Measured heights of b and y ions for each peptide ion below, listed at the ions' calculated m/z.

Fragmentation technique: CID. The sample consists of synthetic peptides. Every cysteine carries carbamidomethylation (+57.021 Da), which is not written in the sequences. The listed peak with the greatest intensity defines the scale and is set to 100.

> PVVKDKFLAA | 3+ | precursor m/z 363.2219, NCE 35
161.092/3% [y2]
197.128/9% [b2]
270.163/3% [b5^2+]
296.197/3% [b3]
332.687/2% [y6^2+]
334.211/11% [b6^2+]
407.745/2% [b7^2+]
424.292/1% [b4]
446.269/8% [y8^2+]
464.287/13% [b8^2+]
495.803/8% [y9^2+]
499.805/100% [b9^2+]
664.366/1% [y6]

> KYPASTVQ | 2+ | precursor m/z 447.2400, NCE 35
147.076/32% [y1]
246.145/6% [y2]
292.166/26% [b2]
347.193/6% [y3]
374.205/5% [b7^2+]
389.218/2% [b3]
434.225/7% [y4]
460.255/6% [b4]
505.262/4% [y5]
547.287/10% [b5]
602.314/41% [y6]
648.335/8% [b6]
747.404/100% [b7]

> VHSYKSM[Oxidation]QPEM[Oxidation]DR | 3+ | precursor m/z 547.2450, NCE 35
175.119/3% [y1]
237.135/22% [b2]
324.167/3% [b3]
332.142/2% [y5^2+]
487.230/2% [b4]
489.229/2% [b8^2+]
537.755/2% [b9^2+]
577.252/1% [y9^2+]
658.784/11% [y10^2+]
663.277/9% [y5]
702.357/100% [b6]
733.308/7% [b12^2+]
770.830/1% [y12^2+]
1025.403/1% [y8]

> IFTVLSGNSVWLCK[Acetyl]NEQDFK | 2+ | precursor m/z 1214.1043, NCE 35
409.208/3% [y3]
461.276/4% [b4]
537.267/5% [y4]
574.360/4% [b5]
661.392/2% [b6]
666.309/6% [y5]
705.330/1% [y10^2+]
718.413/1% [b7]
780.352/19% [y6]
798.380/2% [y12^2+]
832.456/5% [b8]
855.401/1% [y13^2+]
883.912/2% [y14^2+]
919.488/7% [b9]
927.428/3% [y15^2+]
945.975/2% [b16^2+]
950.458/23% [y7]
983.970/14% [y16^2+]
1018.557/12% [b10]
1033.504/5% [y17^2+]
1067.517/1% [b18^2+]
1084.028/4% [y18^2+]
1110.488/68% [y8]
1141.052/1% [b19^2+]
1157.562/1% [y19^2+]
1204.636/3% [b11]
1223.573/28% [y9]
1317.720/11% [b12]
1409.652/100% [y10]
1477.751/4% [b13]
1508.720/17% [y11]
1595.752/14% [y12]
1647.856/5% [b14]
1709.795/6% [y13]
1761.899/2% [b15]
1766.817/15% [y14]
1853.849/14% [y15]
1890.942/2% [b16]
1966.933/4% [y16]

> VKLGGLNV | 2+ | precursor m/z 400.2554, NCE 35
118.086/4% [y1]
228.171/45% [b2]
232.129/16% [y2]
284.694/2% [b6^2+]
341.255/21% [b3]
341.716/10% [b7^2+]
345.213/2% [y3]
350.721/1% [y7^2+]
455.298/4% [b5]
459.256/7% [y5]
568.382/21% [b6]
572.340/100% [y6]
682.425/31% [b7]
700.435/16% [y7]

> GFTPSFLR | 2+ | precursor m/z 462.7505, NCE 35
175.119/10% [y1]
205.097/10% [b2]
288.203/10% [y2]
306.145/60% [b3]
310.182/10% [y5^2+]
360.706/40% [y6^2+]
434.240/50% [y7^2+]
435.271/30% [y3]
619.356/100% [y5]
720.404/30% [y6]

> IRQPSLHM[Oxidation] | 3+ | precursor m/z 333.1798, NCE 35
166.053/20% [y1]
199.629/13% [b3^2+]
248.156/7% [b4^2+]
270.192/20% [b2]
291.672/67% [b5^2+]
300.644/87% [y5^2+]
303.112/13% [y2]
398.251/53% [b3]
416.196/100% [y3]
442.724/67% [y7^2+]
503.228/20% [y4]
600.281/7% [y5]

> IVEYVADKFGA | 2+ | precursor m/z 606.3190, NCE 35
213.160/28% [b2]
294.145/18% [y3]
304.656/2% [y6^2+]
342.202/31% [b3]
354.190/3% [y7^2+]
422.240/33% [y4]
435.721/2% [y8^2+]
459.750/8% [b8^2+]
500.243/24% [y9^2+]
505.266/65% [b4]
533.284/16% [b9^2+]
537.267/85% [y5]
549.777/11% [y10^2+]
561.795/86% [b10^2+]
608.304/2% [y6]
675.371/49% [b6]
707.372/89% [y7]
790.398/27% [b7]
870.436/77% [y8]
918.493/61% [b8]
999.478/100% [y9]
1065.562/98% [b9]
1098.547/5% [y10]
1122.583/10% [b10]

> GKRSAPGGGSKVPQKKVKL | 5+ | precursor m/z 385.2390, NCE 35
132.102/2% [y1]
186.124/1% [b2]
215.132/2% [b4^2+]
218.794/2% [b7^3+]
244.184/4% [y4^2+]
250.651/15% [b5^2+]
256.809/1% [b9^3+]
260.197/3% [y2]
280.860/4% [y7^3+]
285.819/6% [b10^3+]
299.177/7% [b6^2+]
308.231/18% [y5^2+]
313.883/10% [y8^3+]
327.688/4% [b7^2+]
328.518/4% [b11^3+]
342.225/5% [b3]
356.198/52% [b8^2+]
356.581/47% [y9^3+]
359.265/19% [y3]
361.540/28% [b12^3+]
372.261/4% [y6^2+]
393.891/4% [b13^3+]
404.599/5% [y11^3+]
420.787/67% [y7^2+]
423.606/2% [y12^3+]
428.225/11% [b10^2+]
429.257/4% [b4]
436.577/10% [b14^3+]
442.614/16% [y13^3+]
470.321/22% [y8^2+]
474.965/100% [y14^3+]
479.276/5% [b15^3+]
487.360/9% [y4]
492.273/15% [b11^2+]
498.644/1% [y15^3+]
500.294/20% [b5]
521.974/3% [b16^3+]
527.654/4% [y16^3+]
534.369/5% [y9^2+]
541.807/10% [b12^2+]
554.997/5% [b17^3+]
597.347/4% [b6]
606.395/3% [y11^2+]
615.455/3% [y5]
634.906/2% [y12^2+]
654.368/5% [b7]
663.417/6% [y13^2+]
711.390/1% [b8]
840.567/1% [y7]
855.443/1% [b10]

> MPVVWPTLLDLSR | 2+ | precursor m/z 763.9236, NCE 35
328.169/17% [b3]
375.235/3% [y3]
427.237/13% [b4]
457.769/2% [y8^2+]
490.262/3% [y4]
550.809/5% [y9^2+]
600.343/2% [y10^2+]
603.346/3% [y5]
613.317/28% [b5]
649.877/2% [y11^2+]
698.403/11% [y12^2+]
710.369/3% [b6]
716.430/1% [y6]
817.478/4% [y7]
914.531/100% [y8]
924.501/2% [b8]
1037.585/2% [b9]
1100.610/70% [y9]
1152.612/2% [b10]
1199.678/25% [y10]
1265.696/1% [b11]
1298.747/4% [y11]
1395.799/1% [y12]

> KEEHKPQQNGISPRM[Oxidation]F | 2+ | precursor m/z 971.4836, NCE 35
387.187/2% [b3]
524.246/27% [b4]
566.276/9% [y4]
652.341/65% [b5]
653.308/21% [y5]
709.864/4% [y12^2+]
737.376/2% [b13^2+]
749.394/2% [b6]
766.392/2% [y6]
778.394/18% [y13^2+]
815.426/7% [b14^2+]
823.413/5% [y7]
842.915/18% [y14^2+]
877.453/5% [b7]
888.944/8% [b15^2+]
907.436/13% [y15^2+]
937.456/4% [y8]
1005.511/4% [b8]
1065.515/3% [y9]
1119.554/6% [b9]
1176.576/2% [b10]
1193.573/1% [y10]
1289.660/14% [b11]
1290.626/100% [y11]
1376.692/11% [b12]
1418.721/12% [y12]
1555.780/4% [y13]